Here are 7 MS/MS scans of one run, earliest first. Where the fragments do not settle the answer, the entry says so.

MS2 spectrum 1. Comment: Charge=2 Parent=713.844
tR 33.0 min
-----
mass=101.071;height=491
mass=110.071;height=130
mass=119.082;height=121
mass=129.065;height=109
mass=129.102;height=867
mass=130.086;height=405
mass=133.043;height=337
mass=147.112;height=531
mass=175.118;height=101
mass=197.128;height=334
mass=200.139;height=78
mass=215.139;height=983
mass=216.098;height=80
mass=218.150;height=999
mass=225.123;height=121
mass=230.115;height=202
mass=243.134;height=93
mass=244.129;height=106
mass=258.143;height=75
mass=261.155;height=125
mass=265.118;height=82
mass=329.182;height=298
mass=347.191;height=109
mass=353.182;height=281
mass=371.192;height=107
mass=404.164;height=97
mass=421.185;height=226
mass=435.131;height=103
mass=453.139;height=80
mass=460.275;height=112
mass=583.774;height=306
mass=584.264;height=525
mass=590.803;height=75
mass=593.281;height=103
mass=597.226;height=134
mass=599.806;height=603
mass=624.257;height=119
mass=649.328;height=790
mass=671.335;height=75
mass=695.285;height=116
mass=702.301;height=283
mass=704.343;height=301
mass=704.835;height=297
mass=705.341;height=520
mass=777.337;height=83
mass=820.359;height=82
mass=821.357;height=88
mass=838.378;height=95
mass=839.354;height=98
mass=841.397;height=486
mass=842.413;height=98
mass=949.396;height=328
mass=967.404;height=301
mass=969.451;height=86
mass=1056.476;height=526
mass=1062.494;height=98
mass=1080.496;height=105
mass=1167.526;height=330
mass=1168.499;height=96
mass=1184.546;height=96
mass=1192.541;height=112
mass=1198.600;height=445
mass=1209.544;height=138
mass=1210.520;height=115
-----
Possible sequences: none found

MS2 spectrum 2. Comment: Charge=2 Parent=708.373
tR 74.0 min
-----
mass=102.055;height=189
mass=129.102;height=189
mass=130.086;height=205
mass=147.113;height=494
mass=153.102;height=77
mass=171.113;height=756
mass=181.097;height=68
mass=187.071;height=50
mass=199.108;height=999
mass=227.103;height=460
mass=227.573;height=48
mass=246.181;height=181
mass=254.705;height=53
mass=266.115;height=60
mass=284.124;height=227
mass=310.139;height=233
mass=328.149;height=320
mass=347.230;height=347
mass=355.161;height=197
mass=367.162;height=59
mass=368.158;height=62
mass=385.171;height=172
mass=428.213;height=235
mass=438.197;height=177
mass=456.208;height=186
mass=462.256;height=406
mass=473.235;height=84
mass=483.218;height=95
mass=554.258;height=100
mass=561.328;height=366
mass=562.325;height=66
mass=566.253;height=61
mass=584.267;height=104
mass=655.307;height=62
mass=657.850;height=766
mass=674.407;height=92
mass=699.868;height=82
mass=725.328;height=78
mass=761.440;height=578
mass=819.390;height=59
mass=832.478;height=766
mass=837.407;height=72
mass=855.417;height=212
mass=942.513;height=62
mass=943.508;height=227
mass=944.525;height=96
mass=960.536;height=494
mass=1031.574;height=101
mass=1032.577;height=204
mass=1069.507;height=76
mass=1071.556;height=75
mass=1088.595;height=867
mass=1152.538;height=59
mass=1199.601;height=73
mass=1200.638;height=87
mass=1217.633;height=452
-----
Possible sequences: none found

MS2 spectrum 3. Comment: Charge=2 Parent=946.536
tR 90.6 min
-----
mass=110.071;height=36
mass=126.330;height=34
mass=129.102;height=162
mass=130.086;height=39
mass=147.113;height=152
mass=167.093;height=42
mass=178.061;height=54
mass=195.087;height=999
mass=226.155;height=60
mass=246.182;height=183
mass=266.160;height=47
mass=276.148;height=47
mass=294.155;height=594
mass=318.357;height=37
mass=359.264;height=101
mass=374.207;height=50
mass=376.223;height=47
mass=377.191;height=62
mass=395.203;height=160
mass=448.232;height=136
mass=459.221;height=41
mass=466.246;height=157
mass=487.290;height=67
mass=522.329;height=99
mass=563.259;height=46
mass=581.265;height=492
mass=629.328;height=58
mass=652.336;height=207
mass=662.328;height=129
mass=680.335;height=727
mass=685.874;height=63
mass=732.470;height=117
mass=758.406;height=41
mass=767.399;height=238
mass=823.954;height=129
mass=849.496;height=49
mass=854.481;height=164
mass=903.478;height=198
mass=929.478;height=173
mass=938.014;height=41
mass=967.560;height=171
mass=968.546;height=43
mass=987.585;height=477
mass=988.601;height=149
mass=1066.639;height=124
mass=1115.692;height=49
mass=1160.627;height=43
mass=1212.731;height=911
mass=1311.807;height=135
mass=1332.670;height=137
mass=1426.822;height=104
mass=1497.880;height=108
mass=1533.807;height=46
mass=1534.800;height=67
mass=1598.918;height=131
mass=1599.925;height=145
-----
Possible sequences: none found

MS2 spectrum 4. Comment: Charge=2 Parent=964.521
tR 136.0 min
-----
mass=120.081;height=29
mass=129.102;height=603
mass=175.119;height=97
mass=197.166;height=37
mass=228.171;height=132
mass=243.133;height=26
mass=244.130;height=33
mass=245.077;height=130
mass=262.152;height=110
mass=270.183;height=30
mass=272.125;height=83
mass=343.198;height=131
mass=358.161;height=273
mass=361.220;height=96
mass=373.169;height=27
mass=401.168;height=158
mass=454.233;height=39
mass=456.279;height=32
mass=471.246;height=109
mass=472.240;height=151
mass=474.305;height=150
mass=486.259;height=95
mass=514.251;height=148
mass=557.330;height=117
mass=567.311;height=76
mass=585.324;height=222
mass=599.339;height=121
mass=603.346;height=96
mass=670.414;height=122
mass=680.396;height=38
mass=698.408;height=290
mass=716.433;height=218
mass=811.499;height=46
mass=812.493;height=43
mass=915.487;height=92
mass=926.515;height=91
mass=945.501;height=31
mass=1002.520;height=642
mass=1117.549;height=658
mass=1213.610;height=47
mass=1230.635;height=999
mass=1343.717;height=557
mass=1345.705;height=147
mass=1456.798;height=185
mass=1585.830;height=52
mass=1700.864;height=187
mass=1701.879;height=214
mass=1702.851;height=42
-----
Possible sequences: no peptide assigned

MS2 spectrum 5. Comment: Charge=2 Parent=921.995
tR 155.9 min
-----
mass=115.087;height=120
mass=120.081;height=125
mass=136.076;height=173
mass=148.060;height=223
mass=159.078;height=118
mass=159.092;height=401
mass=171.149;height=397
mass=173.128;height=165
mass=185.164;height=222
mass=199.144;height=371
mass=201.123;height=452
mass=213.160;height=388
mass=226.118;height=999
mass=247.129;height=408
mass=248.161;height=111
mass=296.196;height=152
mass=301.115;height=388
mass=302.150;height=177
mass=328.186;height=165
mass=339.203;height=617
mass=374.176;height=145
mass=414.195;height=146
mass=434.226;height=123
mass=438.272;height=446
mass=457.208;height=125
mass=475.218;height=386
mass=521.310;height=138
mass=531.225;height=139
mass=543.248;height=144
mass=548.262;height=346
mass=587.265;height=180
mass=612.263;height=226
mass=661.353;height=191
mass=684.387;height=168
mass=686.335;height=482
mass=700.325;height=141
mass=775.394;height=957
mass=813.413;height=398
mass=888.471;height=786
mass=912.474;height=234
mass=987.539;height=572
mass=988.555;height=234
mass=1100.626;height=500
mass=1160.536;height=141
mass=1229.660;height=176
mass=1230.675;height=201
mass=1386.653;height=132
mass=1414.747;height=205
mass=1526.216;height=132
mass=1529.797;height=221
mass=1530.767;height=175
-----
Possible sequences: unidentified

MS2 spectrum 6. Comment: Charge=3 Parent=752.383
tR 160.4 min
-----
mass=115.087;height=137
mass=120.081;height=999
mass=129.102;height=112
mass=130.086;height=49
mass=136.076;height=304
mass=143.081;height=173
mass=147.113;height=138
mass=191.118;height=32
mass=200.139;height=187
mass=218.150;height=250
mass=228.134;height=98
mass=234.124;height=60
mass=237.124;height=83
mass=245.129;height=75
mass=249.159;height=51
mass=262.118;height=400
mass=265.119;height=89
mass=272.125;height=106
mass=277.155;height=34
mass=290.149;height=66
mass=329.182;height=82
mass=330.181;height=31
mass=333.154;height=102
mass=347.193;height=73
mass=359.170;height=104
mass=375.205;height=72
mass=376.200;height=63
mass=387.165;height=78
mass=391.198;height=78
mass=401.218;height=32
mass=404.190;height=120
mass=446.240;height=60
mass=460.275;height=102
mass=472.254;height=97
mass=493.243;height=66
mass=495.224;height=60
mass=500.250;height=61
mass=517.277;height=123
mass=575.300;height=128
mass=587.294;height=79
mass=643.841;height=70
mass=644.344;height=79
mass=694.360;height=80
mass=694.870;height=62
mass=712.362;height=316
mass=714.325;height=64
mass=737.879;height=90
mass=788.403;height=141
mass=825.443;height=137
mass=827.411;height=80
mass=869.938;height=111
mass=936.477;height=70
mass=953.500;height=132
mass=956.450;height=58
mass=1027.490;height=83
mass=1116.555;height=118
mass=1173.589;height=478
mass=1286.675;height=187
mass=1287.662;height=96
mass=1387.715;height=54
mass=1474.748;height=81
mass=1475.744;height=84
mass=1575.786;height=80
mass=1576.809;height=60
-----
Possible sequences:
1) AAFNLYTSTLGYQIHD(me)VEAK | 65%
2) AAFNLYTSTLGYQIHDVE(me)AK | 10%
The peaks do not settle the modification site.
Interpreted peaks for the leading candidate: {"a2": 115.087, "immonium F": 120.081, "y1-H2O": 129.102, "y1-NH3": 130.086, "immonium Y": 136.076, "b2": 143.081, "y1": 147.113, "y2-H2O": 200.139, "y2": 218.150, "NL internal": 228.134, "FN-CO internal": 234.124, "YT-CO internal": 237.124, "LY-CO internal": 249.159, "FN internal": 262.118, "YT internal": 265.119, "LY internal": 277.155, "b3": 290.149, "y3-H2O": 329.182, "AFN internal": 333.154, "y3": 347.193, "FNL internal": 375.205, "a4": 376.200, "b4-NH3": 387.165, "NLY internal": 391.198, "b4": 404.190, "AFNL internal": 446.240, "b5-NH3": 500.250, "b5": 517.277, "y5": 575.300, "y10++": 587.294, "y11++": 643.841, "y11++ isotope": 644.344, "y12++": 694.360, "y6": 712.362, "y13++": 737.879, "y14++": 788.403, "y7": 825.443, "y15++": 869.938, "y8-NH3": 936.477, "y8": 953.500, "y9": 1116.555, "y10": 1173.589, "y11": 1286.675, "y12": 1387.715, "y13": 1474.748, "y13 isotope": 1475.744, "y14": 1575.786}

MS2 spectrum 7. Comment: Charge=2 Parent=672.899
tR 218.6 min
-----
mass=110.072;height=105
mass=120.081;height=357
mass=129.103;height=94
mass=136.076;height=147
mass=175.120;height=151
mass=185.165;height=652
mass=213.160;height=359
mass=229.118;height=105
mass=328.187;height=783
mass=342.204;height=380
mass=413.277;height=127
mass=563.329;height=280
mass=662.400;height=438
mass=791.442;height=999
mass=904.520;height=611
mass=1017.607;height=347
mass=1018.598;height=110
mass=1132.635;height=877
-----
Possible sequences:
1) VLDLLEVVQFR(me) | 30%
Interpreted peaks: {"immonium F": 120.081, "a2": 185.165, "b2": 213.160, "LD internal": 229.118, "b3": 328.187, "LDL internal": 342.204, "y4": 563.329, "y5": 662.400, "y6": 791.442, "y7": 904.520, "y8": 1017.607, "y9": 1132.635}

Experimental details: enzyme=trypsin. MS/MS acquired on Q Exactive.